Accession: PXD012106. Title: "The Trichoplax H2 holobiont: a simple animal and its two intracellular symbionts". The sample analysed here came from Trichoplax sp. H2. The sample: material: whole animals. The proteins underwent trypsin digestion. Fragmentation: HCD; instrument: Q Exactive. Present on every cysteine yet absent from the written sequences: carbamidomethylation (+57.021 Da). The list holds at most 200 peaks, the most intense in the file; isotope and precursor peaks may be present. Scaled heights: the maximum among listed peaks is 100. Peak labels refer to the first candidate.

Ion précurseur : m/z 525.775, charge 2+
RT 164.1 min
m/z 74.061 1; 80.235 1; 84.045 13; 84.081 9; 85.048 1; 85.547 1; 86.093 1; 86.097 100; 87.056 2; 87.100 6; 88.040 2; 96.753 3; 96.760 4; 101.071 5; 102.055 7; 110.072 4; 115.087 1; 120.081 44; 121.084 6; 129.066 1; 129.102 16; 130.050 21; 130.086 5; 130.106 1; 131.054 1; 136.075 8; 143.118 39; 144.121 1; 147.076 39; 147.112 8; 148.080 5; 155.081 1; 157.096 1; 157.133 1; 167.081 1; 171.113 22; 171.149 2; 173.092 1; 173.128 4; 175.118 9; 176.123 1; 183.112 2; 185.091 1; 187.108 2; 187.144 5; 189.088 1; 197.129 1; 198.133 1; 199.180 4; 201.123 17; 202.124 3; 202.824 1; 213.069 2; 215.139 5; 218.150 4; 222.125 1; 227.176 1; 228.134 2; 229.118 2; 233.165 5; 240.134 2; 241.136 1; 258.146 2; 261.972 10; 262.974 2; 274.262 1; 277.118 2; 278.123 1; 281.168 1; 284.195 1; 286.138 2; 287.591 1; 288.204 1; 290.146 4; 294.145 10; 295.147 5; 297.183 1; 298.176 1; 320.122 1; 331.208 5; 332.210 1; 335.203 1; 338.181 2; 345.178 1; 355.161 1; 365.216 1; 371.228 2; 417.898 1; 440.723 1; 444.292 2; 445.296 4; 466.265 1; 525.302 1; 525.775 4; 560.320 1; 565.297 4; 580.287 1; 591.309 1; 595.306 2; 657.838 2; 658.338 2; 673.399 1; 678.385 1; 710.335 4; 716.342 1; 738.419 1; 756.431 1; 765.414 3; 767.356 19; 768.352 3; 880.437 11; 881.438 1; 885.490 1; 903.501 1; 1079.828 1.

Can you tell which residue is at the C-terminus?
K (lysine).

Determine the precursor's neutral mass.
M = (m/z − 1.00728) × 2 = 1049.535 Da.

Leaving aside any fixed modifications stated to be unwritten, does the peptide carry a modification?
Nope.

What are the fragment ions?
74.061: imm(T) | 84.045: imm(E-H2O) | 84.081: imm(K-NH3) | 85.048: imm(E-H2O) iso1 | 86.097: imm(L/I) | 87.100: imm(L/I) iso1 | 88.040: imm(D) | 102.055: imm(E) | 120.081: imm(F) | 121.084: imm(F) iso1 | 129.102: y1-H2O+ | 130.086: y1-NH3+ | 130.106: y1-H2O+ iso1 | 143.118: a2+ | 144.121: a2+ iso1 | 147.112: y1+ | 171.113: b2+ | 199.180: LL-CO internal | 201.123: y2-NH3+ | 202.124: y2-NH3+ iso1 | 218.150: y2+ | 227.176: LL internal | 284.195: b3+ | 286.138: LGD internal | 365.216: y3+ | 440.723: y8++ | 466.265: y4+ | 525.775: prec++ | 595.306: y5+ | 710.335: y6+ | 767.356: y7+ | 880.437: y8+ | 881.438: y8+ iso1

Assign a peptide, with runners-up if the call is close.
GLLGDETFAK
How sure: confident, 99%
Close rivals: none close

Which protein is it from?
D-3-phosphoglycerate dehydrogenase (TRIADDRAFT_37449, B3RTC6, Trichoplax adhaerens), residues 213 to 222.

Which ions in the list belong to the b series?
b2 and b3.

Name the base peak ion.
The ion at m/z 86.097 is imm(L/I), corresponding to the immonium ion of leucine or isoleucine.

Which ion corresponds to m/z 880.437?
m/z 880.437, ion y8+, the last 8 residues (LGDETFAK), charge 1+.